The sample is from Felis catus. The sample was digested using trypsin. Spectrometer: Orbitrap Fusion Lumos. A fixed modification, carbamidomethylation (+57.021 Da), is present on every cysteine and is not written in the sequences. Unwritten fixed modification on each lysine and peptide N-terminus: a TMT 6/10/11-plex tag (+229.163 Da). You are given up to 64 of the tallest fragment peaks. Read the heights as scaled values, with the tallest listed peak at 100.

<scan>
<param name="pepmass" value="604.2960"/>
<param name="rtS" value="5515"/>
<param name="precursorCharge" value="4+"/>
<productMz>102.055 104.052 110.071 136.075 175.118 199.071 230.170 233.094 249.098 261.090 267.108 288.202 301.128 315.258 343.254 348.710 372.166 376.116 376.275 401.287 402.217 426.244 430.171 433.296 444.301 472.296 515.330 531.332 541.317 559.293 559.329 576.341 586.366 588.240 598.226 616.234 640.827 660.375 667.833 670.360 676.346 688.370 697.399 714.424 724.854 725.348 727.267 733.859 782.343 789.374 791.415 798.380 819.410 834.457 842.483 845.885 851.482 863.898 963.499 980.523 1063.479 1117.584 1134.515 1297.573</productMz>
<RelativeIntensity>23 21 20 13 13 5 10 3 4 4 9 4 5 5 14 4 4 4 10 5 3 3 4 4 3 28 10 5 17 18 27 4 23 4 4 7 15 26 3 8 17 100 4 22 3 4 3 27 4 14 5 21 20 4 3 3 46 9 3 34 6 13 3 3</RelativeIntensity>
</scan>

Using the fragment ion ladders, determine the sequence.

The 4+ precursor ion, m/z 604.2960, has neutral mass 2413.155 Da.

y series, C-terminal residue first, counted from water plus a proton (19.018):
y1 175.118: +156.100 = R
y2 288.202: +113.084 = L/I
y3 401.287: +113.085 = L/I
y4 515.330: +114.043 = N
y5 586.366: +71.036 = A
y6 714.424: +128.058 = Q
y7 851.482: +137.058 = H
y8 980.523: +129.041 = E
y9 1117.584: +137.061 = H
Gap between the last y ion and the whole peptide (MH+): 1296.58 = a gap of unknown composition

b series, read from the N-terminus, beginning at a proton (1.007):
b1 343.254: +342.247 = L/I with the terminal +229.16
b2 472.296: +129.042 = E
b3 559.329: +87.033 = S
b4 688.370: +129.041 = E
b5 819.410: +131.040 = M
b7 1063.479: +244.069 = a gap consistent with D + E, or M(+15.99) + P
b8 1134.515: +71.036 = A
b9 1297.573: +163.058 = Y

Putting the steps together: LESEM{244.069}AYHEHQANLLR. This is not a full sequence. L = Leu or Ile.

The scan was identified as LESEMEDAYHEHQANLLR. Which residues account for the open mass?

244.069 = ED (calculated 244.070)
Total: 2413.154 Da calculated, 2413.155 Da from the precursor.

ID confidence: near certain
Fragment annotation:
102.055	immonium E
104.052	immonium M
110.071	immonium H
136.075	immonium Y
175.118	y1+
230.170	tag ion
233.094	internal EM-CO
249.098	internal HE-H2O
261.090	internal EM
267.108	internal HE
288.202	y2+
301.128	internal YH
315.258	a1+
343.254	b1+
372.166	internal AYH
376.116	internal MED
401.287	y3+
426.244	y7++
430.171	internal YHE
444.301	a2+
472.296	b2+
515.330	y4+
531.332	a3+
541.317	b3-H2O+
559.293	y9++
559.329	b3+
586.366	y5+
640.827	y10++
660.375	a4+
667.833	y11-NH3++
670.360	b4-H2O+
676.346	y11++
688.370	b4+
697.399	y6-NH3+
714.424	y6+
724.854	y12-H2O++
725.348	y12-NH3++
733.859	y12++
782.343	b11++
789.374	y13-H2O++
791.415	a5+
798.380	y13++
819.410	b5+
834.457	y7-NH3+
851.482	y7+
863.898	y14++
963.499	y8-NH3+
980.523	y8+
1063.479	b7+
1117.584	y9+
1134.515	b8+
1297.573	b9+